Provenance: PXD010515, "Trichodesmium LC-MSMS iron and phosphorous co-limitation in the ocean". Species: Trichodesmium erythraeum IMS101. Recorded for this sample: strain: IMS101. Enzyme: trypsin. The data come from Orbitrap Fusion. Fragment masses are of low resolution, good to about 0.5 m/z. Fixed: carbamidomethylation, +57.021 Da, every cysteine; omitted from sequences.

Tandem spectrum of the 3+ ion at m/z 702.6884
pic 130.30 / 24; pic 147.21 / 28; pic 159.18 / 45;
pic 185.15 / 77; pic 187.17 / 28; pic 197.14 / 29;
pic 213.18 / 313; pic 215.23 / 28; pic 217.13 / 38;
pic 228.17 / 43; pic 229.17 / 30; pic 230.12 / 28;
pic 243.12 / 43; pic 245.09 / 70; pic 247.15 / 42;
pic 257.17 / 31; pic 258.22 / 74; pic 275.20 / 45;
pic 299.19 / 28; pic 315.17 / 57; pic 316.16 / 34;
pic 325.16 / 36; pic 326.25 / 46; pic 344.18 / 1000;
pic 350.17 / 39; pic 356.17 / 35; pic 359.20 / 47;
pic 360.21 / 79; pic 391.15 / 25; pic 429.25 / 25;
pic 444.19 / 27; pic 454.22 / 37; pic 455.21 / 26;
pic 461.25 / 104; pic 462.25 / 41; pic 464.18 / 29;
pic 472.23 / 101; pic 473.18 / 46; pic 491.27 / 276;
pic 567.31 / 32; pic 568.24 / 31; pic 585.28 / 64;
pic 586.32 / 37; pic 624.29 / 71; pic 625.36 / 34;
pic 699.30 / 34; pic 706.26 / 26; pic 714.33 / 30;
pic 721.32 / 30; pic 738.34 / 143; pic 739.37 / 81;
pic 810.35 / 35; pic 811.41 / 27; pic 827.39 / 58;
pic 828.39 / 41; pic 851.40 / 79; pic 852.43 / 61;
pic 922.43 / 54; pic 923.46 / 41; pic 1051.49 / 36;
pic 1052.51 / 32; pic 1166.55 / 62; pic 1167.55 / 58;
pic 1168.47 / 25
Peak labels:
| m/z | ion |
|---|---|
| 147.21 | y1 +K |
| 275.20 | y2 +Q |
| 461.25 | y3 +W |
| 624.29 | y4 +Y |
| 738.34 | y5 +N |
| 851.40 | y6 +I |
| 922.43 | y7 +A |
| 1051.49 | y8 +E |
| 215.23 | b2 +IT |
| 472.23 | b4 +QE |
| 585.28 | b5 +L |
| 699.30 | b6 +N |
| 827.39 | b7 +Q |
| 257.17 | y2-H2O |
| 721.32 | y5-NH3 |
| 197.14 | b2-H2O |
| 325.16 | b3-H2O |
| 454.22 | b4-H2O |
| 567.31 | b5-H2O |
| 810.35 | b7-NH3 |
| 187.17 | a2 |
| 315.17 | a3 |
| 159.18 | immonium W |
| 462.25 | y3 13C |
| 625.36 | y4 13C |
| 739.37 | y5 13C |
ID: ITQELNQLDEAINYWQK (confidence 0.99)
Mods: none | Molecular formula: C94H144N24O31 | Theoretical neutral mass: 2105.0429 Da | Protein match: Methyltransferase FkbM family (Tery_1251, Q116H8) | Position in protein: 81-97 | Observed mass: 2105.043 Da | Residues whose order the peaks leave open: I1-T2, Q3-E4, L8-D9